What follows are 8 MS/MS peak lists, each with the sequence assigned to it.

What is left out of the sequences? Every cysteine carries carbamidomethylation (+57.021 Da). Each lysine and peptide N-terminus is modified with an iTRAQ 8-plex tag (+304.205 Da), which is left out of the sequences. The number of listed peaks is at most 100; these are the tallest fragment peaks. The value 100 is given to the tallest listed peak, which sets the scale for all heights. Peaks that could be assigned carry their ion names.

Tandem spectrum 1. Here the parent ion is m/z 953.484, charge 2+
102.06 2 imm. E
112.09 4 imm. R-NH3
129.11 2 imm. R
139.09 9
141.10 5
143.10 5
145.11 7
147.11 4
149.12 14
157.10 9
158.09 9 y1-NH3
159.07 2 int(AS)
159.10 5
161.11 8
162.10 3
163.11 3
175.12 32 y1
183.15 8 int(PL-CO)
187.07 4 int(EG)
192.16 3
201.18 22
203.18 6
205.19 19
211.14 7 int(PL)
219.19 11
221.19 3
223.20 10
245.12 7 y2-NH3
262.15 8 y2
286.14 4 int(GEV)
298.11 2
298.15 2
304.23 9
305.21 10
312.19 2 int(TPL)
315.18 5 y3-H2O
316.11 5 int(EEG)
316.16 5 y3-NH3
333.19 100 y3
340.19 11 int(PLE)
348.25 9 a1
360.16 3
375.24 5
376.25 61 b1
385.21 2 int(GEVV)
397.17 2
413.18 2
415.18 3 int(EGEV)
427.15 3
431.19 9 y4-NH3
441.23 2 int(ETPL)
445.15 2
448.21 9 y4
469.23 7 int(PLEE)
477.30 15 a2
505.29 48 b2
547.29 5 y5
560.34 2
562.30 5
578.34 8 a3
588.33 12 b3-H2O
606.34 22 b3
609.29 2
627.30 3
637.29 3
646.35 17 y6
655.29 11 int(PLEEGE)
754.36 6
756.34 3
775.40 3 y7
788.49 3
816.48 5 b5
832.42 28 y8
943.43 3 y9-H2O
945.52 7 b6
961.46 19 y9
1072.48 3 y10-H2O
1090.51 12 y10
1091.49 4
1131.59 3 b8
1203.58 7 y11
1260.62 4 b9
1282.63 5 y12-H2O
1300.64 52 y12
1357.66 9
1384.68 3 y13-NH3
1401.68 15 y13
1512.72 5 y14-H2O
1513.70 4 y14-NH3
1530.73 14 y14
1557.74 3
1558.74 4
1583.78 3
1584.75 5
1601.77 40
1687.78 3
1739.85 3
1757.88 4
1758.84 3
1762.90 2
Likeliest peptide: AETPLEEGEVVDASR, 0.99
Modifications: only the fixed ones | Share of listed intensity explained: 69% | Residues the ladder does not order: none

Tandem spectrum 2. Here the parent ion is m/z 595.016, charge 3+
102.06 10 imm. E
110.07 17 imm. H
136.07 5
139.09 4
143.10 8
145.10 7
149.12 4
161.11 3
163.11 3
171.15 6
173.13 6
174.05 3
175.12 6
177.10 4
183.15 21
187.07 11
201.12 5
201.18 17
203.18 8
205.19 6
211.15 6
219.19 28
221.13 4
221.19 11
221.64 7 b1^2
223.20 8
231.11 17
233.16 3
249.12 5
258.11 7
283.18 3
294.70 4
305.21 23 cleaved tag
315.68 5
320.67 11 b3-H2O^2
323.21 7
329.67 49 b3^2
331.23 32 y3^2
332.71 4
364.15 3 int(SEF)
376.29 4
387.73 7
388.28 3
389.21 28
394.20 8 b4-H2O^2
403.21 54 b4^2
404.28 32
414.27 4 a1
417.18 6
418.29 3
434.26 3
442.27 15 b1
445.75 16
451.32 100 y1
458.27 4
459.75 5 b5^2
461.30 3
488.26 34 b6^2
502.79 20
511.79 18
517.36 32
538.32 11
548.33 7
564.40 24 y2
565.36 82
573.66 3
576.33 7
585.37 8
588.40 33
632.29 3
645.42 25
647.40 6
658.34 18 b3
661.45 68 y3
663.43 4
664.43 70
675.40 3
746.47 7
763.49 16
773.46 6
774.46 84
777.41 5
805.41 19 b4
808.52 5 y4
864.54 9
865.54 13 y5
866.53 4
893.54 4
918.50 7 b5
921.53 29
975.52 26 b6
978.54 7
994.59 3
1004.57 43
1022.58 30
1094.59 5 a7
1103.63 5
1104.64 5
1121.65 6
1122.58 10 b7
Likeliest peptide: HSEFIGFPIK, 0.99
Modifications: only the fixed ones | Share of listed intensity explained: 37% | Residues the ladder does not order: S2-E3

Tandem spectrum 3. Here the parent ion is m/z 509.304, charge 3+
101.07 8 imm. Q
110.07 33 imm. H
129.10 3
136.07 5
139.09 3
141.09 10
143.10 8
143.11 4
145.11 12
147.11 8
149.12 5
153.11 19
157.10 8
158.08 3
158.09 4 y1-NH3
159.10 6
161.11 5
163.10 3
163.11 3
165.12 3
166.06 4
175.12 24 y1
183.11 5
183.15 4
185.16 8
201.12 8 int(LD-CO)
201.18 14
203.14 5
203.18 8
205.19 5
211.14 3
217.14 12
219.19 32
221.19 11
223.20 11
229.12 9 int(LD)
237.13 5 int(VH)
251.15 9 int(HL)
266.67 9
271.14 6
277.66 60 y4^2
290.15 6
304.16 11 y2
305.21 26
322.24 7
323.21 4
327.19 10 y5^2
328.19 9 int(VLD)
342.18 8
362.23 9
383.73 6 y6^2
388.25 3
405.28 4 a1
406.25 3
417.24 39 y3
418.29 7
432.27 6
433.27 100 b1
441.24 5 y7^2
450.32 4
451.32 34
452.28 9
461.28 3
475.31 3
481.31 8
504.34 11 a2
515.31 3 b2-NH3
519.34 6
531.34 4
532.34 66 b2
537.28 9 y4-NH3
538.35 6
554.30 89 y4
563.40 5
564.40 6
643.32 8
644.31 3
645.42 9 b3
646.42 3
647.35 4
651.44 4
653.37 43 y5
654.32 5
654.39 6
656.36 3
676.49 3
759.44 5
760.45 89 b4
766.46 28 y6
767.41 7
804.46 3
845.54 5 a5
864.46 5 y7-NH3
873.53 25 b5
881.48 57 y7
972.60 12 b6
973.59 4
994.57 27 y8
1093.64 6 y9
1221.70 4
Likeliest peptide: QVLDLVHLER, 0.99
Modifications: only the fixed ones | Share of listed intensity explained: 64% | Residues the ladder does not order: none

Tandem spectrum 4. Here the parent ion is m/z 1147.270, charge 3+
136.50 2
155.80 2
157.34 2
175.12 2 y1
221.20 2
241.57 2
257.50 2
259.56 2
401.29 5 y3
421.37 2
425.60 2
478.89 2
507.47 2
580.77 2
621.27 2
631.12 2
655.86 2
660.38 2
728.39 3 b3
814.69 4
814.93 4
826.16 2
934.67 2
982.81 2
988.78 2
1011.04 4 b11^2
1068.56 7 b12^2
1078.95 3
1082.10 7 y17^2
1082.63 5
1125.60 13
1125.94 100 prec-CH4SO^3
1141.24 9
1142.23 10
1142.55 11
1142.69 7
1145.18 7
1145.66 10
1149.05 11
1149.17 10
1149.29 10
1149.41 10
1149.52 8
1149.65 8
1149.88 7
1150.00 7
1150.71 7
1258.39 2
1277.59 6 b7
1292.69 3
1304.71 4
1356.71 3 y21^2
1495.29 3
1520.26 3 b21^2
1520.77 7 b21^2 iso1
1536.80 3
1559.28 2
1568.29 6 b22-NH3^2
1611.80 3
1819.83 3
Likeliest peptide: M[Oxidation]YIEQYEPTKIDM[Oxidation]VASEALADLIR, 0.90
Modifications: oxidation on M1 and oxidation on M13 | Share of listed intensity explained: 41% | Residues the ladder does not order: M1-I3, E4-E7, P8-I11, M13-D21

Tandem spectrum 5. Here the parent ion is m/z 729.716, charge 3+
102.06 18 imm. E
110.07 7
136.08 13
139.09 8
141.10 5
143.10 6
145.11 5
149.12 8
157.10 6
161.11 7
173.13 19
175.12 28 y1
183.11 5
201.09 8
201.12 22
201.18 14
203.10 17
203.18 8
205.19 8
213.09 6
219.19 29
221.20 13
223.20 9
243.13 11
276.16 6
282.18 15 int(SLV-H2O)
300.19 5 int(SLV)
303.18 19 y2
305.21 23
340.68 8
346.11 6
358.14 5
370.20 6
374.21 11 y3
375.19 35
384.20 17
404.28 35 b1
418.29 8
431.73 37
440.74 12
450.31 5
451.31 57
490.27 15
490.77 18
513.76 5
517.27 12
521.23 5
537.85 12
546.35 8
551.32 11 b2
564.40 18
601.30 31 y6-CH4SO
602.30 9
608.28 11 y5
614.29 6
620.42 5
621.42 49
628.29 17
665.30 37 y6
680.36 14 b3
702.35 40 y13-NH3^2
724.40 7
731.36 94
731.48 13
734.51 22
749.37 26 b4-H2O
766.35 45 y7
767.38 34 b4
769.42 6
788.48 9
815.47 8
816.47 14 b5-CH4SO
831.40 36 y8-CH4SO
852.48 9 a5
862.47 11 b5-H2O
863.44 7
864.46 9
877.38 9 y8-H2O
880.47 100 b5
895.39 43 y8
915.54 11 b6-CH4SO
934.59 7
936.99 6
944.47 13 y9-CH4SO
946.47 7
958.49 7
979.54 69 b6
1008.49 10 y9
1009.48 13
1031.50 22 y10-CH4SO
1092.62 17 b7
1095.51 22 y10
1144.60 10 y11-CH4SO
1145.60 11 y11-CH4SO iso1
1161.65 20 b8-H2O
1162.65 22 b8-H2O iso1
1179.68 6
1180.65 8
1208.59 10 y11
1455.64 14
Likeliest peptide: VM[Oxidation]ESLVLSLETGSM[Oxidation]AQR, 0.99
Modifications: oxidation on M2 and oxidation on M14 | Share of listed intensity explained: 49% | Residues the ladder does not order: S13-M14

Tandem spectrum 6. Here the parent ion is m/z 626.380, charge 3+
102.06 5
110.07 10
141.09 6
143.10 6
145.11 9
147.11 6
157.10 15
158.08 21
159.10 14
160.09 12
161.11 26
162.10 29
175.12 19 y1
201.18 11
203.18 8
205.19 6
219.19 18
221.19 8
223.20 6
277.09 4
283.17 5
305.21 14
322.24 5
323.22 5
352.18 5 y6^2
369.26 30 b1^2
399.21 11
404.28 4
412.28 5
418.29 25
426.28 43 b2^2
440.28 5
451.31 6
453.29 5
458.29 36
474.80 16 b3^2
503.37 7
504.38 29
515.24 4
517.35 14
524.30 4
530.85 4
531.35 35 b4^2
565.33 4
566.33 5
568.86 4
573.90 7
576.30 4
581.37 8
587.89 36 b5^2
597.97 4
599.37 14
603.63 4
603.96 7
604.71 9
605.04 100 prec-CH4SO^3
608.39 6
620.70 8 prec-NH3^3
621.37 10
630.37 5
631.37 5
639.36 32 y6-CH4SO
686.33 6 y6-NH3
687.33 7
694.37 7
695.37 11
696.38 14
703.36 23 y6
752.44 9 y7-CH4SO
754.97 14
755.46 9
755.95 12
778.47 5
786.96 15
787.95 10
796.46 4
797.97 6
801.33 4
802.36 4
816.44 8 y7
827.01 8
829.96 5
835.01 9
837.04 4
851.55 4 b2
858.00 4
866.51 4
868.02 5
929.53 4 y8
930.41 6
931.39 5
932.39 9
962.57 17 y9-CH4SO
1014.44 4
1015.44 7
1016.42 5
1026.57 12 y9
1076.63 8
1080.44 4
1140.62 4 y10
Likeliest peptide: KNPLLPM[Oxidation]NAVR, 0.99
Modifications: oxidation on M7 | Share of listed intensity explained: 36% | Residues the ladder does not order: P6-V10

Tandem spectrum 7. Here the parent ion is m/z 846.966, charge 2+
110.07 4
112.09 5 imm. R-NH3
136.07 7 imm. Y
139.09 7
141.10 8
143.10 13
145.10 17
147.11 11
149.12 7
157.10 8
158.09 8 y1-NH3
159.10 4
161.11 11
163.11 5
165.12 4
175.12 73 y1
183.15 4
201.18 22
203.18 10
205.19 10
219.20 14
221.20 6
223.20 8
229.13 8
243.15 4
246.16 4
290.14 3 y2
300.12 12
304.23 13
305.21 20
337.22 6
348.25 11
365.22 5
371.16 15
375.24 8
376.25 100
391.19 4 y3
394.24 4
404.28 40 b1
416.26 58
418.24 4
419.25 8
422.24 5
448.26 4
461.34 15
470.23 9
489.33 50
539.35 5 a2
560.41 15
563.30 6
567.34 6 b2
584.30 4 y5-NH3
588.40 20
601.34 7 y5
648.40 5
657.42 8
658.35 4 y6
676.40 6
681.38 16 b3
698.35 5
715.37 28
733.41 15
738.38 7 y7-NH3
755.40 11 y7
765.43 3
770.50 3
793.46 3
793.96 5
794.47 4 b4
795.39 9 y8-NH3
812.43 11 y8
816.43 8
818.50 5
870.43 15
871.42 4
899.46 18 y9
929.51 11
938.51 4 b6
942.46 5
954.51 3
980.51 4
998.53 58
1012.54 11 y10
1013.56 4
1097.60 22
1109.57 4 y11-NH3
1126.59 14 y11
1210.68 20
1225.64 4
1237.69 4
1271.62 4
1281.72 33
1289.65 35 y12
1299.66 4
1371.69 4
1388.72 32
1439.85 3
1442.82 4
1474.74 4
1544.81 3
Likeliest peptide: VYNLSGPGPITDR, 0.99
Modifications: only the fixed ones | Share of listed intensity explained: 25% | Residues the ladder does not order: P9-I10

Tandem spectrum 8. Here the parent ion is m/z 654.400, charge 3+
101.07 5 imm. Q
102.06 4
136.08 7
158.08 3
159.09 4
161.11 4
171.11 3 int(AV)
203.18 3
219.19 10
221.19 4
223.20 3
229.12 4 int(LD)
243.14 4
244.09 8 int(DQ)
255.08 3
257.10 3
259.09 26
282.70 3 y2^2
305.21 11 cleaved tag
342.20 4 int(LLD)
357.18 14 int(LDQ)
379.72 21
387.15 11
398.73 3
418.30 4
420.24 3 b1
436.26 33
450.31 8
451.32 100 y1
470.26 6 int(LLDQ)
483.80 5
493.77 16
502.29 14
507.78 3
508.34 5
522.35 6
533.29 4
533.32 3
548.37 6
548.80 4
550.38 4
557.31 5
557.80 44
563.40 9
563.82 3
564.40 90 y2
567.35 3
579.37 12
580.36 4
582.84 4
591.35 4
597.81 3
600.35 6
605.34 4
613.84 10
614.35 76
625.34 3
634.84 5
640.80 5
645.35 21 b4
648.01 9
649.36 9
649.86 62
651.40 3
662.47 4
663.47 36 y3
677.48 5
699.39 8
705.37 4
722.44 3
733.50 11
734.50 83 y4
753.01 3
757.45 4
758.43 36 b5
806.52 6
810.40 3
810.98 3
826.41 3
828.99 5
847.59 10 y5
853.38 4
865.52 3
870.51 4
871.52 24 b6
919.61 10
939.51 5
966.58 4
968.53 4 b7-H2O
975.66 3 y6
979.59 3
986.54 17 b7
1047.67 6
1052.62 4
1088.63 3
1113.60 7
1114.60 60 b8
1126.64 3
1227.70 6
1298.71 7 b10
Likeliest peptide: DGPALLDQIAVLK, 0.99
Modifications: only the fixed ones | Share of listed intensity explained: 46% | Residues the ladder does not order: G2-A4

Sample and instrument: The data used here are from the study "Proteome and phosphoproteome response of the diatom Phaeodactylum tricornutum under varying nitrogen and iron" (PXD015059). The sample under study is from Phaeodactylum tricornutum. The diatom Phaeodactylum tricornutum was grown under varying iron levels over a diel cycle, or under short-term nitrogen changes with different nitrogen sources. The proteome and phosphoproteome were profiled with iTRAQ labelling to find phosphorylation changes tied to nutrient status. Cleaved with trypsin. The spectra were recorded on LTQ Orbitrap Velos.